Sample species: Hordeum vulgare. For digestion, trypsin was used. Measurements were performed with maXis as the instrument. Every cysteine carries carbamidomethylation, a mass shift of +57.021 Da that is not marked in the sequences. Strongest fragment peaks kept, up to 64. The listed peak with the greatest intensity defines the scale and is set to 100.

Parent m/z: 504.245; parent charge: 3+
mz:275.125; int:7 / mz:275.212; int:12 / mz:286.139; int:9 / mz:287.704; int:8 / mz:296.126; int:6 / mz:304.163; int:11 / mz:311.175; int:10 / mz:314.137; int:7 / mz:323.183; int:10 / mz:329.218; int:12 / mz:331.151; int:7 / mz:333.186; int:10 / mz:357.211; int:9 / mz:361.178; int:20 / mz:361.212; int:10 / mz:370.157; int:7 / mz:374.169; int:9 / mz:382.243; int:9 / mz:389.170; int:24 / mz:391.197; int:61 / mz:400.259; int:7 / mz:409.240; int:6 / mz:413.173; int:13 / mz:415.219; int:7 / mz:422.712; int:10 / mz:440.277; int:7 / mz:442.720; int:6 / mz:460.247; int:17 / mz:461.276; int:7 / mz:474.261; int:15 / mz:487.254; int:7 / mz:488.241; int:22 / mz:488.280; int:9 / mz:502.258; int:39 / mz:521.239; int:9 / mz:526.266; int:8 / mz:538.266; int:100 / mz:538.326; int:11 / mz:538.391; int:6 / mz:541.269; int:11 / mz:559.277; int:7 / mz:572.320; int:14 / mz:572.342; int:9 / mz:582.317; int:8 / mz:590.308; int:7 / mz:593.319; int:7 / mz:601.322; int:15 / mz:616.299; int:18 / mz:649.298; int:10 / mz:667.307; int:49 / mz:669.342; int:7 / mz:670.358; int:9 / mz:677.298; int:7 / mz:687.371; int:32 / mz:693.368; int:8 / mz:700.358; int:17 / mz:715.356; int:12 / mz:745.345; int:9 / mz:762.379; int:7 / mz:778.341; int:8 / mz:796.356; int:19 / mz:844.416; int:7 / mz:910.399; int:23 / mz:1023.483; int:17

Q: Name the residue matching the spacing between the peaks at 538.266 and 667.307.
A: A residue mass of 129.043, that of glutamate (E), matches the observed gap of 129.041.

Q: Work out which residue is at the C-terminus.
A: Arginine (R)

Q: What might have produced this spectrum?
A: VGGHHLNEEFSER
Reliability: 0.99

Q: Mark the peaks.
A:
* 275.125 = int. HH
* 304.163 = y2
* 374.169 = y3-NH3
* 389.170 = int. GGHH
* 391.197 = y3
* 422.712 = b8++
* 460.247 = a5
* 488.241 = b5
* 502.258 = int. HHLN
* 521.239 = y4-NH3
* 538.266 = y4
* 601.322 = b6
* 649.298 = y10++
* 667.307 = y5
* 778.341 = y6-H2O
* 796.356 = y6
* 844.416 = b8
* 910.399 = y7
* 1023.483 = y8

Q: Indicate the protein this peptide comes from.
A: Predicted protein (LOC123402611, F2DXX0), residues 48 to 60.

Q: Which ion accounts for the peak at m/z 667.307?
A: The peak at m/z 667.307 comes from y5, that is, the last 5 residues (EFSER), charge 1+.

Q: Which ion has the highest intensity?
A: Ion y4 is the peak at m/z 538.266: the last 4 residues (FSER), charge 1+.

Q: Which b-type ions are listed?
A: b5, b6 and b8.